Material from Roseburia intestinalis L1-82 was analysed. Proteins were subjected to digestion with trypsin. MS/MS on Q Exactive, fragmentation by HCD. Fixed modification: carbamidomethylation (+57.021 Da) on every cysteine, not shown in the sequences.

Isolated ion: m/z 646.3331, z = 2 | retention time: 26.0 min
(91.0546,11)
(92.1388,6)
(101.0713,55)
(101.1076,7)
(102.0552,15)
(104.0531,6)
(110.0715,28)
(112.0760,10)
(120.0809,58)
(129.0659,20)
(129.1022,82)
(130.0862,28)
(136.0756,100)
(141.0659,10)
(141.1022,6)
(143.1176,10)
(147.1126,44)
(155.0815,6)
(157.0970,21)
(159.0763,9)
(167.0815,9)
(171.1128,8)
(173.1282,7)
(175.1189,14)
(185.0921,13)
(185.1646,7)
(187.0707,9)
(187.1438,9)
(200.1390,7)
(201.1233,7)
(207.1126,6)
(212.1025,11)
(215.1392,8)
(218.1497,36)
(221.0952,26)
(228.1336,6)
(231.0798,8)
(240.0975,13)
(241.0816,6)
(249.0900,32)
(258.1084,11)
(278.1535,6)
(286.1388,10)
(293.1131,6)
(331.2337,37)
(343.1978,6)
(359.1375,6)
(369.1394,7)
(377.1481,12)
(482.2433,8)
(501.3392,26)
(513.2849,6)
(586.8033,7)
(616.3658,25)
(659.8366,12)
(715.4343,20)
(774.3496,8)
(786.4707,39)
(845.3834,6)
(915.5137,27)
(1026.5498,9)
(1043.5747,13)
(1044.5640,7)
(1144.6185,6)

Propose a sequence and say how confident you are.
M(+15.99)TQEAVDGILAK - very strong

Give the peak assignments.
imm. Q at 101.07, imm. K at 101.11, imm. E at 102.06, imm. M at 104.05, y1-H2O at 129.10, y1-NH3 at 130.09, y1 at 147.11, b2-CH4SO at 185.09, y2-H2O at 200.14, y2-NH3 at 201.12, y2 at 218.15, a2 at 221.10, b2-H2O at 231.08, b2 at 249.09, int(AVD) at 286.14, y3 at 331.23, b3-H2O at 359.14, b3 at 377.15, y5 at 501.34, y10-H2O(2+) at 513.28, y6 at 616.37, y7 at 715.43, y8 at 786.47, y9 at 915.51, y10-NH3 at 1026.55, y10 at 1043.57, y11 at 1144.62

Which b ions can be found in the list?
b2 and b3.

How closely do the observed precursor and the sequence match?
Calculation gives m/z 646.3318, hence an error of +2.1 ppm.

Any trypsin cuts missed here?
There are none.

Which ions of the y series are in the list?
y1, y2, y3, y5, y6, y7, y8, y9, y10 and y11.